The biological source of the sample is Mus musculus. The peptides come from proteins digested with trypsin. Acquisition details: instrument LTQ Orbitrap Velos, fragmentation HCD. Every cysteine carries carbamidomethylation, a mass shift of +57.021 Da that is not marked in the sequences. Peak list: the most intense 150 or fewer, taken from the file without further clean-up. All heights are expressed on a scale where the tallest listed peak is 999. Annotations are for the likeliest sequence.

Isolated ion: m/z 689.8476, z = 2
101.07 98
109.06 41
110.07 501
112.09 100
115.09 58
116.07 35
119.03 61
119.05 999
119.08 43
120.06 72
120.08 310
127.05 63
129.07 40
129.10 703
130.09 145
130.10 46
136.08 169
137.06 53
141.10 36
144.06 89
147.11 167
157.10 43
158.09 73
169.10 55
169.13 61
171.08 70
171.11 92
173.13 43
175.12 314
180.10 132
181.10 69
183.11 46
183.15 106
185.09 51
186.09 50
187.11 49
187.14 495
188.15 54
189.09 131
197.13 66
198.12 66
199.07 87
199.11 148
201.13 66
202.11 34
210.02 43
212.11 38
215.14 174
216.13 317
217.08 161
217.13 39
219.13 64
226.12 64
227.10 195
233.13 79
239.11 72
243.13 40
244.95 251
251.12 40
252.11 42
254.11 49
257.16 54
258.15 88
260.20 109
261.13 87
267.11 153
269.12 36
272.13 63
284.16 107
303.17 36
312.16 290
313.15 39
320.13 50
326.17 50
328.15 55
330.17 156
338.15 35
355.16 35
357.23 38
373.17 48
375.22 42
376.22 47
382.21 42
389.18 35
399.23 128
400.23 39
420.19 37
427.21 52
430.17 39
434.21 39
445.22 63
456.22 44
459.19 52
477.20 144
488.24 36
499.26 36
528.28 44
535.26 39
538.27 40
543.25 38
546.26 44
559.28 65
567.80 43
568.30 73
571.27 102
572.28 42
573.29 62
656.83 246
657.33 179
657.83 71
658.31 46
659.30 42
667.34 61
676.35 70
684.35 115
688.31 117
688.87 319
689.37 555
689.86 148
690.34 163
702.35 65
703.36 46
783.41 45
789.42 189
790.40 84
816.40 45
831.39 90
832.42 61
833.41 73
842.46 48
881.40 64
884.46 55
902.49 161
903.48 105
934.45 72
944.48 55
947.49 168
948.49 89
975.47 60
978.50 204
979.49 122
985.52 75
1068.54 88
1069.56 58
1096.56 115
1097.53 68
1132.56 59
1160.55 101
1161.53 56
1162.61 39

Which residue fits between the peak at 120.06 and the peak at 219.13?
The peaks are 99.07 apart, matching valine (V) with residue mass 99.07.

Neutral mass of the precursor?
The value is 1377.681 Da, the product of (m/z − 1.00728) and 2.

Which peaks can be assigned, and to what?
  120.06 y1+ +T
  219.13 y2+ +V
  445.22 y4+ +PE
  789.42 y7+ +SRT
  902.49 y8+ +I
  1162.61 y10+ +LM(ox)
  217.08 b2+ +DT
  330.17 b3+ +L
  477.20 b4+ +M(ox)
  833.41 b7+ +ISR
  934.45 b8+ +T
  1160.55 b10+ +PE
  201.13 y2-H2O+
  427.21 y4-H2O+
  684.35 y6-H2O+
  985.52 y9-CH4SO+
  573.29 y10-NH3++
  199.07 b2-H2O+
  312.16 b3-H2O+
  459.19 b4-H2O+
  659.30 b6-H2O+
  816.40 b7-NH3+
  1096.56 b10-CH4SO+
  189.09 a2+
  1132.56 a10+
  112.09 imm R-NH3

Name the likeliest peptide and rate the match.
DTLM(ox)ISRTPEVT (prob. 0.99)

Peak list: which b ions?
b2, b3, b4, b7, b8 and b10.

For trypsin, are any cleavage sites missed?
The count is 1, after R7.

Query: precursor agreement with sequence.
The m/z calculates to 689.8478, so the error is -0.2 ppm.

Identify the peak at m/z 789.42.
The ion y7+ accounts for m/z 789.42: the last 7 residues (SRTPEVT), charge 1+.